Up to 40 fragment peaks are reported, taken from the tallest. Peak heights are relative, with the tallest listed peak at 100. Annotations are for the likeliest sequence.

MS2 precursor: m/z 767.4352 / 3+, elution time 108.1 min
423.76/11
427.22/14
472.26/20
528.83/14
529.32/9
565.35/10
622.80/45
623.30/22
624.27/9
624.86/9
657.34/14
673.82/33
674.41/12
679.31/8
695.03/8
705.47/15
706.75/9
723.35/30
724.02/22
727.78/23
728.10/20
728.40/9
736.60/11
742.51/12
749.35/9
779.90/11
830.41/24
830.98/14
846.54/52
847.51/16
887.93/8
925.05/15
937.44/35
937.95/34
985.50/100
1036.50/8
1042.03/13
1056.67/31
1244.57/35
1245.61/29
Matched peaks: 565.35 [b2]; 622.80 [y12^2]; 679.31 [y13^2]; 727.78 [y14^2]; 846.54 [b5]; 847.51 [b5 13C]; 1056.67 [b7]; 1244.57 [y12]; 1245.61 [y12 13C]
Shortlist:
- [+304.2071]-LFPLAPLPAPDAAALFTDR (prob. 0.60)
Observed mass: 2299.284 Da

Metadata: Material from Streptomyces formicae was analysed. Sample details: material: whole-cell biomass; medium: SFM agar; time: 5 days growth. The proteins underwent trypsin digestion. Precursors were fragmented using CID; instrument: Orbitrap Eclipse. Fragments were measured at unit resolution, so match them within 0.5 m/z.